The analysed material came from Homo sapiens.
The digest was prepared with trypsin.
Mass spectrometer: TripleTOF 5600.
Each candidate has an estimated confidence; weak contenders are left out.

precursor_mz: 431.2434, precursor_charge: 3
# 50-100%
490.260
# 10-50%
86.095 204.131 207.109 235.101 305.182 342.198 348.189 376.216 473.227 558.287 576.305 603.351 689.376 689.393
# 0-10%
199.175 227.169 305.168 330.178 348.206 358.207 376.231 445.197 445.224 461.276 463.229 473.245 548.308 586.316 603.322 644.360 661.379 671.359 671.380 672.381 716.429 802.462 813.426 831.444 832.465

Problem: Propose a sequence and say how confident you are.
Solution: SFLLDLLNATGK
Est. probability: 99%

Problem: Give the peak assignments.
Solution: 86.095 [immonium L/I], 204.131 [y2+], 207.109 [a2+], 305.182 [y3+], 330.178 [b3-H2O+], 348.189 [b3+], 358.207 [y4-H2O+], 376.216 [y4+], 461.276 [b4+], 473.227 [y5-NH3+], 490.260 [y5+], 548.308 [a5+], 558.287 [b5-H2O+], 576.305 [b5+], 586.316 [y6-NH3+], 603.351 [y6+], 671.380 [b6-H2O+], 689.393 [b6+], 716.429 [y7+], 802.462 [b7+], 831.444 [y8+]